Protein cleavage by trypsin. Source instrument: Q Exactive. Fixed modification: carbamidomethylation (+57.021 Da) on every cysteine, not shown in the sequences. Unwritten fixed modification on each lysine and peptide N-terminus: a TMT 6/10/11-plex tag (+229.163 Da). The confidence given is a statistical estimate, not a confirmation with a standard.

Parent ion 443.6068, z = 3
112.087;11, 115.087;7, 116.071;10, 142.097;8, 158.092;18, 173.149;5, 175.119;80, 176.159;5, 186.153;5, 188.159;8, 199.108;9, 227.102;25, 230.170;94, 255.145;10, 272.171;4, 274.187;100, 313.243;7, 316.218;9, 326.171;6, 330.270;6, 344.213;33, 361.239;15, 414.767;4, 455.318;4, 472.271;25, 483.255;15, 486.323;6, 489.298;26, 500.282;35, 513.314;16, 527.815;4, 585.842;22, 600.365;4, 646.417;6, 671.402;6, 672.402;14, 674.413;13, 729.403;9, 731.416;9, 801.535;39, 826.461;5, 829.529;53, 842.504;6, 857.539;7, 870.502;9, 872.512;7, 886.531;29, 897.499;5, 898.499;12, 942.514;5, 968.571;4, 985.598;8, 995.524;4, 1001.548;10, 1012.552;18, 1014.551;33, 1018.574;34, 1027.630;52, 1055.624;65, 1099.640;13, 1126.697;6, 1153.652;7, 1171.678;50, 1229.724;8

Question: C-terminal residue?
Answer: Arginine [R].

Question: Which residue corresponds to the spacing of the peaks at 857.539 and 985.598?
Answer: The gap is 128.059, which matches glutamine (Q), residue mass 128.059.

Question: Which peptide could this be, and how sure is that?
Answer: NQKPEVR, secure

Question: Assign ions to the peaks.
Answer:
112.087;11 imm(R-NH3), 115.087;7 unknown, 116.071;10 unknown, 142.097;8 unknown, 158.092;18 y1-NH3, 173.149;5 unknown, 175.119;80 y1, 176.159;5 unknown, 186.153;5 unknown, 188.159;8 unknown, 199.108;9 int(PE-CO), 227.102;25 int(PE), 230.170;94 tag ion, 255.145;10 unknown, 272.171;4 unknown, 274.187;100 y2, 313.243;7 unknown, 316.218;9 a1, 326.171;6 int(PEV), 330.270;6 unknown, 344.213;33 b1, 361.239;15 unknown, 414.767;4 unknown, 455.318;4 int(KP), 472.271;25 b2, 483.255;15 y4-NH3, 486.323;6 int(QK), 489.298;26 unknown, 500.282;35 y4, 513.314;16 unknown, 527.815;4 unknown, 585.842;22 unknown, 600.365;4 unknown, 646.417;6 unknown, 671.402;6 unknown, 672.402;14 unknown, 674.413;13 unknown, 729.403;9 unknown, 731.416;9 unknown, 801.535;39 a3, 826.461;5 unknown, 829.529;53 b3, 842.504;6 unknown, 857.539;7 y5, 870.502;9 unknown, 872.512;7 unknown, 886.531;29 unknown, 897.499;5 unknown, 898.499;12 unknown, 942.514;5 unknown, 968.571;4 y6-NH3, 985.598;8 y6, 995.524;4 unknown, 1001.548;10 unknown, 1012.552;18 unknown, 1014.551;33 unknown, 1018.574;34 unknown, 1027.630;52 a5, 1055.624;65 b5, 1099.640;13 unknown, 1126.697;6 unknown, 1153.652;7 unknown, 1171.678;50 unknown, 1229.724;8 unknown